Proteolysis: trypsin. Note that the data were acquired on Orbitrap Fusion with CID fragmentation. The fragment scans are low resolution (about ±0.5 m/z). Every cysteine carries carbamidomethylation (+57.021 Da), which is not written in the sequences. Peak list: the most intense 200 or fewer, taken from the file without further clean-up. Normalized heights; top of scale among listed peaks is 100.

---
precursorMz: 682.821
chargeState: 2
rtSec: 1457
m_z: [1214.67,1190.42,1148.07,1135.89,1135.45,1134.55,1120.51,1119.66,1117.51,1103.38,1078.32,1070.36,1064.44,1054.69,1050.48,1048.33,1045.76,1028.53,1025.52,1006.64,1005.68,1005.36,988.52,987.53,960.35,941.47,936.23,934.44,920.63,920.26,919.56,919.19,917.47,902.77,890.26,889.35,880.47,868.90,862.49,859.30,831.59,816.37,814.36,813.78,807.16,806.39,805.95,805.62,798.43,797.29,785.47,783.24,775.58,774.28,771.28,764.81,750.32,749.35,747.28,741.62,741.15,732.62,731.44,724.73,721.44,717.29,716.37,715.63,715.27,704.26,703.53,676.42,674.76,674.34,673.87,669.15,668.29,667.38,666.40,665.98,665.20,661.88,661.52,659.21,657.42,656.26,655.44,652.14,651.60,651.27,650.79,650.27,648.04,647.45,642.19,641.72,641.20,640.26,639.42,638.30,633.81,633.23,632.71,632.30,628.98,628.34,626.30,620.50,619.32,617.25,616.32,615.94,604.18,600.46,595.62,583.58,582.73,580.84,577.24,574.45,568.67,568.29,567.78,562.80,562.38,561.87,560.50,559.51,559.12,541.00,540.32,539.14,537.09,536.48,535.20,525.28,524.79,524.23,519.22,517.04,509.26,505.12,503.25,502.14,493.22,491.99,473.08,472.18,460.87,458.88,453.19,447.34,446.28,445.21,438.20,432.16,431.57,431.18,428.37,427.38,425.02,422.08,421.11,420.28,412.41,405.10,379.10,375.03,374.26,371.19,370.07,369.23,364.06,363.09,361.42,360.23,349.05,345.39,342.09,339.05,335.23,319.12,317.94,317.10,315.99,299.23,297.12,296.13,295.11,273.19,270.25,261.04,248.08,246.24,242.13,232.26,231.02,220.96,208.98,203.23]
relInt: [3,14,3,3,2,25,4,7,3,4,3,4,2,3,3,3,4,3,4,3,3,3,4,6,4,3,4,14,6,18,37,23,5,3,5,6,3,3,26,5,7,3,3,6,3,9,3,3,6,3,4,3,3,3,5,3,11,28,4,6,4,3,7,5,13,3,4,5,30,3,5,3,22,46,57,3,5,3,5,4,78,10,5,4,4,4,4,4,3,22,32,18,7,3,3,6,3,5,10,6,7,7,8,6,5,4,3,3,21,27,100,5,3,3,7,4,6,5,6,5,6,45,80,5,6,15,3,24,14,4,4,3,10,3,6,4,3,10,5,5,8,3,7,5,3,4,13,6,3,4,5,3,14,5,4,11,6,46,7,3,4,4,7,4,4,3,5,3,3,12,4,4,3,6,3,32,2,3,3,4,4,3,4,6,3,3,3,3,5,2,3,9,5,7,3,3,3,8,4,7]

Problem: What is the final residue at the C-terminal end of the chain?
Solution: Arginine, symbol R.

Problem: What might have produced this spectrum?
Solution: MVSQGM[+15.9949]VGQANAR
P(correct): 99%

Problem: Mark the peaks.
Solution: 246.24: y2 | 360.23: y3 | 431.18: y4 | 559.51: y5 | 616.32: y6 | 715.27: y7 | 862.49: y8 | 919.56: y9 | 524.23: y10²⁺ | 1134.55: y11 | 567.78: y11²⁺ | 446.28: b4 | 503.25: b5 | 650.27: b6 | 749.35: b7 | 806.39: b8 | 934.44: b9 | 1005.36: b10 | 1190.42: b12 | 673.87: prec-H2O²⁺ | 361.42: y3 M+1 | 447.34: b4 M+1 | 560.50: y5 M+1 | 617.25: y6 M+1 | 750.32: b7 M+1 | 1135.45: y11 M+1